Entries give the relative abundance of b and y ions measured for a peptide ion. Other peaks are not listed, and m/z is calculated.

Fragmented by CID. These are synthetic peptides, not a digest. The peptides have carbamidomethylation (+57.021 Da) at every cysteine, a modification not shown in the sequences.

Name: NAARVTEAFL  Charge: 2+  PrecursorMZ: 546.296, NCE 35
186.087 2 b2
279.170 18 y2
350.207 5 y3
371.696 2 b7^2
407.214 24 b8^2
413.226 3 b4
479.250 13 y4
480.749 100 b9^2
489.274 5 y9^2
512.294 6 b5
580.298 3 y5
613.342 11 b6
679.366 3 y6
742.384 18 b7
813.421 56 b8
835.467 3 y7
906.504 6 y8
960.490 20 b9

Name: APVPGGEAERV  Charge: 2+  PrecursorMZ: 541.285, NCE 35
169.097 7 b2
268.166 20 b3
274.187 2 y2
403.230 1 y3
407.706 51 y8^2
457.241 22 y9^2
474.267 3 y4
482.746 2 b10^2
505.767 6 y10^2
603.310 1 y5
608.304 1 b7
660.331 3 y6
717.353 5 y7
808.384 1 b9
814.405 100 y8
913.474 4 y9

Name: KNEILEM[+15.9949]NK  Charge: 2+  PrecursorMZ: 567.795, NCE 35
243.145 8 b2
261.156 88 y2
269.121 2 y4^2
299.682 2 b5^2
325.663 8 y5^2
364.203 2 b6^2
372.188 6 b3
382.205 3 y6^2
408.191 100 y3
437.721 51 b7^2
446.726 78 y7^2
485.272 3 b4
494.742 4 b8^2
503.747 5 y8^2
537.234 22 y4
598.356 4 b5
650.318 1 y5
727.398 8 b6
763.402 3 y6
874.434 14 b7
892.444 28 y7
988.477 14 b8
1006.487 2 y8

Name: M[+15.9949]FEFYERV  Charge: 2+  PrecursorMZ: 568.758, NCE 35
274.187 33 y2
295.111 33 b2
357.184 8 y5^2
403.230 18 y3
421.706 1 y6^2
424.154 43 b3
495.240 5 y7^2
510.218 100 b7^2
713.362 67 y5
734.285 6 b5
842.404 54 y6
863.328 16 b6
989.473 5 y7
1019.429 4 b7

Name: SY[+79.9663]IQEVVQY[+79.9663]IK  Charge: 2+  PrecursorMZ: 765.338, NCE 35
260.197 4 y2
331.069 36 b2
444.153 33 b3
479.736 1 y7^2
503.227 35 y3
543.765 2 y8^2
572.212 31 b4
600.307 12 y9^2
631.285 50 y4
701.254 54 b5
721.822 18 y10^2
730.354 100 y5
800.323 34 b6
829.422 42 y6
899.391 38 b7
958.465 45 y7
1027.450 17 b8
1086.523 9 y8
1199.607 35 y9
1270.479 10 b9
1383.563 15 b10

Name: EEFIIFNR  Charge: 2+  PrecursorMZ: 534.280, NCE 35
259.092 4 b2
289.162 11 y2
405.237 4 y6^2
406.161 6 b3
436.230 86 y3
519.245 9 b4
549.314 100 y4
632.329 8 b5
662.398 12 y5
779.397 2 b6
809.467 14 y6

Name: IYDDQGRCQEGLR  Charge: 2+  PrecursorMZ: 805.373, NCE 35
345.224 9 y3
474.267 2 y4
488.243 2 y8^2
507.209 1 b4
552.272 100 y9^2
602.326 3 y5
609.786 35 y10^2
667.299 5 y11^2
748.831 2 y12^2
762.356 6 y6
848.390 3 b7
1008.420 1 b8
1136.479 2 b9
1265.521 10 b10
1322.543 1 b11
1435.627 4 b12

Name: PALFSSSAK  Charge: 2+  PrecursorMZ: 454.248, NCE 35
147.113 3 y1
169.097 39 b2
218.150 1 y2
282.181 21 b3
305.182 2 y3
370.203 2 y7^2
392.214 7 y4
405.721 2 y8^2
429.250 9 b4
479.246 23 y5
516.282 4 b5
603.314 1 b6
626.314 66 y6
690.346 1 b7
739.398 100 y7
761.383 2 b8
810.436 31 y8

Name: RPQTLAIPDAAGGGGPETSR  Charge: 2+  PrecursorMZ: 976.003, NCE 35
363.199 6 y3
589.294 2 y5
596.352 1 b5
646.315 2 y6
667.389 4 b6
703.337 2 y7
734.873 4 y16^2
760.358 3 y8
780.473 14 b7
817.380 3 y9
877.525 3 b8
888.417 3 y10
897.953 2 y19^2
959.454 100 y11
992.552 63 b9
1063.589 3 b10
1074.481 2 y12
1134.627 3 b11
1171.534 15 y13
1191.648 3 b12
1248.670 3 b13
1284.618 2 y14
1305.691 3 b14
1355.655 3 y15
1362.712 2 b15
1468.739 2 y16
1569.787 3 y17
1588.808 5 b17
1697.845 2 y18
1794.898 3 y19